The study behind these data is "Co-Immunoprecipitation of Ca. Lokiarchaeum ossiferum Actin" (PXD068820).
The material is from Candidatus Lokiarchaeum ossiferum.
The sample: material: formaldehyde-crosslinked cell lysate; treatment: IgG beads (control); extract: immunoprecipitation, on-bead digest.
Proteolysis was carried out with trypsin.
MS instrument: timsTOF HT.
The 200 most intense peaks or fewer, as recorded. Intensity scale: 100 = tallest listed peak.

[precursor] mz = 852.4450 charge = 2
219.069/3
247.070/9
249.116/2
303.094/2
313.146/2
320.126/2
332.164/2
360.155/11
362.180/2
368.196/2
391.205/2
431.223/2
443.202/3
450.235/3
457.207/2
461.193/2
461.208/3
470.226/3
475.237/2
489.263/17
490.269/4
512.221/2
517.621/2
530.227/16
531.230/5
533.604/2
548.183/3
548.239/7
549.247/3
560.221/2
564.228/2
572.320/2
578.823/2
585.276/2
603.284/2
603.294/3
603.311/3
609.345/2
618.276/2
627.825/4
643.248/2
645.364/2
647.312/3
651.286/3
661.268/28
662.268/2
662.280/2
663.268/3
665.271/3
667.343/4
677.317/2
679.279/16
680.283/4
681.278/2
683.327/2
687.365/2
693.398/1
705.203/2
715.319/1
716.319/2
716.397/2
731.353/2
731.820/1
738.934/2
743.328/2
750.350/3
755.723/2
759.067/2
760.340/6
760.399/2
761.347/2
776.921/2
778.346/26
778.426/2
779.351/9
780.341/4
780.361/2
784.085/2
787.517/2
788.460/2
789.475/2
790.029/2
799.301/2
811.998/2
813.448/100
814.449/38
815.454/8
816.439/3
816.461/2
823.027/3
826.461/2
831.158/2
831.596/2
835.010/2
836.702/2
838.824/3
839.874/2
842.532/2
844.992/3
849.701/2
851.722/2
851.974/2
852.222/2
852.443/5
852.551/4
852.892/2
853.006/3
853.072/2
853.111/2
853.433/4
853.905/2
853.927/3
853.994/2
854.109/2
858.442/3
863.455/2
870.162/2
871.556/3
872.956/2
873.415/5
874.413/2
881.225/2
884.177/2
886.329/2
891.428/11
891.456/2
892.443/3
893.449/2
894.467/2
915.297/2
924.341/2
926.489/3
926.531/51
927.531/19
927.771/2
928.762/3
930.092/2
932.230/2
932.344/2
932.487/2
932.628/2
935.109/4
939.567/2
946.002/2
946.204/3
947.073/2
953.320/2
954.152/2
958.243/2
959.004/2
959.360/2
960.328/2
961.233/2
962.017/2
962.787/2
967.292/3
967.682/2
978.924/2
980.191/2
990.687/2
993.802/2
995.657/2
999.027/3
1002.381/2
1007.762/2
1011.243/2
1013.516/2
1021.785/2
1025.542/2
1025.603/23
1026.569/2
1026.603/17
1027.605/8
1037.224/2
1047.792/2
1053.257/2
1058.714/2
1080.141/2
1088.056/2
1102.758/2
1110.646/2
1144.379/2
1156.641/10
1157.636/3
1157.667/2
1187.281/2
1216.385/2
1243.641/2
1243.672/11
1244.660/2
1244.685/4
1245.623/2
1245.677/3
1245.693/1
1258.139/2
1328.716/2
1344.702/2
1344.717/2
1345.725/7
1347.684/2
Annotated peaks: 489.263 -> y5 | 603.311 -> y6 +N | 716.397 -> y7 +L | 813.448 -> y8 +P | 926.531 -> y9 +L | 1025.603 -> y10 +V | 1156.641 -> y11 +M | 578.823 -> y11^2 | 1243.672 -> y12 +S | 1344.702 -> y13 +T | 247.070 -> b2 +DM | 360.155 -> b3 +I | 461.208 -> b4 +T | 548.239 -> b5 +S | 679.279 -> b6 +M | 778.346 -> b7 +V | 891.428 -> b8 +L | 443.202 -> b4-18 | 530.227 -> b5-18 | 661.268 -> b6-18 | 760.340 -> b7-18 | 873.415 -> b8-18 | 332.164 -> a3 | 651.286 -> a6 | 750.350 -> a7 | 852.443 -> precursor^2 | 320.126 -> TSM internal | 490.269 -> y5 iso1 | 531.230 -> b5-18 iso1 | 549.247 -> b5 iso1 | 662.268 -> b6-18 iso1 | 680.283 -> b6 iso1 | 761.347 -> b7-18 iso1 | 779.351 -> b7 iso1 | 780.361 -> b7 iso2 | 814.449 -> y8 iso1 | 815.454 -> y8 iso2 | 816.461 -> y8 iso3 | 874.413 -> b8-18 iso1 | 927.531 -> y9 iso1 | 1026.603 -> y10 iso1 | 1027.605 -> y10 iso2 | 1157.636 -> y11 iso1 | 1244.685 -> y12 iso1 | 1245.693 -> y12 iso2
Shortlist:
  DMITSMVLPLNPSSAK | almost certain
Modifications: none | Formula: C73H126N18O24S2 | Monoisotopic mass: 1702.8634 Da | Precursor mass error: +7.1 ppm | Matched intensity: 61% | Backbone bonds with an ion: 10 of 15 | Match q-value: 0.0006 | Protein match: Uncharacterized protein (NEF87_001880, A0ABY6HQ04) | Protein's organism: Candidatus Lokiarchaeum